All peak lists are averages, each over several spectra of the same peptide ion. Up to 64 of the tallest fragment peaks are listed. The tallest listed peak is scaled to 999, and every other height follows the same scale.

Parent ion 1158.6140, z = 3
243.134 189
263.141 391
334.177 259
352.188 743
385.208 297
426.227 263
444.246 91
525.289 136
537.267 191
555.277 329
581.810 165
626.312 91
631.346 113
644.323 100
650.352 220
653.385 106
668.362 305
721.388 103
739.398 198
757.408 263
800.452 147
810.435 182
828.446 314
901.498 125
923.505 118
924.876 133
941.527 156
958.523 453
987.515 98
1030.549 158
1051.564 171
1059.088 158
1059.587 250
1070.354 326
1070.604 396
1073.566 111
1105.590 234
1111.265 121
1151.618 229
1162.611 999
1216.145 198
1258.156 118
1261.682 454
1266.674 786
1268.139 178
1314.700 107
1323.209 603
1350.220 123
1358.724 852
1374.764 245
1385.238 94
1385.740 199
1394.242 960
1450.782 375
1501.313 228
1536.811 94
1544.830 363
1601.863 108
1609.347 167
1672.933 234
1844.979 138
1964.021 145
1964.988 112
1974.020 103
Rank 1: AALESTLAAITESLKEGDAVQ(+0.98)LVGFGTFKVNHR, good, 90%
PTMs: deamidation on Q21
Theoretical neutral mass: 3472.8202 Da
Matched intensity: 38%
Backbone bonds with an ion: 15 of 32
Taxon: Escherichia coli
Labelled peaks:
525.29: y4
653.39: y5 +K
800.45: y6 +F
901.50: y7 +T
958.52: y8 +G
1105.59: y9 +F
1162.61: y10 +G
581.81: y10++
1261.68: y11 +V
631.35: y11++
1374.76: y12 +L
1073.57: y30+++
1111.27: y31+++ +L
385.21: b4
757.41: b8
828.45: b9 +A
941.53: b10 +I
1258.16: y23-H2O++
1314.70: y24-H2O++
1350.22: y25-H2O++
1385.74: y26-H2O++
1536.81: y29-NH3++
555.28: b6-H2O
668.36: b7-H2O
739.40: b8-H2O
810.44: b9-H2O
243.13: int LE

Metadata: Derived from Escherichia coli. The peptide ions were fragmented by HCD.